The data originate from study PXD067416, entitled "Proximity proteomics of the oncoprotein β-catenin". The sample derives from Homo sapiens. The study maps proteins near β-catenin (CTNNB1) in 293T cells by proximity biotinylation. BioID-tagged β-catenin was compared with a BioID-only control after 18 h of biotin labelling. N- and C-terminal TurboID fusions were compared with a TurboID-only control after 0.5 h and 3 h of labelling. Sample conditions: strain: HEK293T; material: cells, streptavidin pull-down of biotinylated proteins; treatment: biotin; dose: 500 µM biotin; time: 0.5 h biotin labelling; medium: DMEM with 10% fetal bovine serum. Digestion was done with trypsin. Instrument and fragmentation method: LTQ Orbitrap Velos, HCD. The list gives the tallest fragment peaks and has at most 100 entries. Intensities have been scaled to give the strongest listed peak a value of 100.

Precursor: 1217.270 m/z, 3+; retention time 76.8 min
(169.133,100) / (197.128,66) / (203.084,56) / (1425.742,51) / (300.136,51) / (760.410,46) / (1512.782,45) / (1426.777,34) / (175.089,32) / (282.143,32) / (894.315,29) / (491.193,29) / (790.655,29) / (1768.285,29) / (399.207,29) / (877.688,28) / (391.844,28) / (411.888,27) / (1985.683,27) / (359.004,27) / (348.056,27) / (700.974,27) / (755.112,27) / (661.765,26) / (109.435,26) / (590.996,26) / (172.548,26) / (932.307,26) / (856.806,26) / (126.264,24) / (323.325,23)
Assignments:
mz,ion
203.08,b2
1425.74,y12
300.14,b3
760.41,y6
1512.78,y13
175.09,a2
399.21,b4
Sequence: AMPVPTTPEFQSPVTTDQPISPEPITQPSC[Carbamidomethyl]IKR (confidence 60%)
Observed mass: 3648.788 Da